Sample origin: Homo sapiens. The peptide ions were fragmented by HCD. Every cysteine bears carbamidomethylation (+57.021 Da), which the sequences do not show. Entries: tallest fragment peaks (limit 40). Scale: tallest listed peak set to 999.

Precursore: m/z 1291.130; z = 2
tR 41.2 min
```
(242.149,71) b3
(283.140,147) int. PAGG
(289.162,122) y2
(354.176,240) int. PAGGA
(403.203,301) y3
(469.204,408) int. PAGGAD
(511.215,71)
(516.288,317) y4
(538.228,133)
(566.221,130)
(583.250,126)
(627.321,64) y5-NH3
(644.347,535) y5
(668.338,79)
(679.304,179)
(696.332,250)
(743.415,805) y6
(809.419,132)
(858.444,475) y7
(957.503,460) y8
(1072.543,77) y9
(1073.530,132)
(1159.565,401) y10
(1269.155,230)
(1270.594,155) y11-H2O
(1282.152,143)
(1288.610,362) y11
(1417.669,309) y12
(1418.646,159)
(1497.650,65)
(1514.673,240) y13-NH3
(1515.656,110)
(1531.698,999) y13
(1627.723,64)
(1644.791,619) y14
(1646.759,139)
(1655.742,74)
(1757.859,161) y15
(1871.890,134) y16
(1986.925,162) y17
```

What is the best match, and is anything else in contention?
1. GLAPAGGADNLINEESDVDVQLNNR, probability 0.99

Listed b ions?
b3.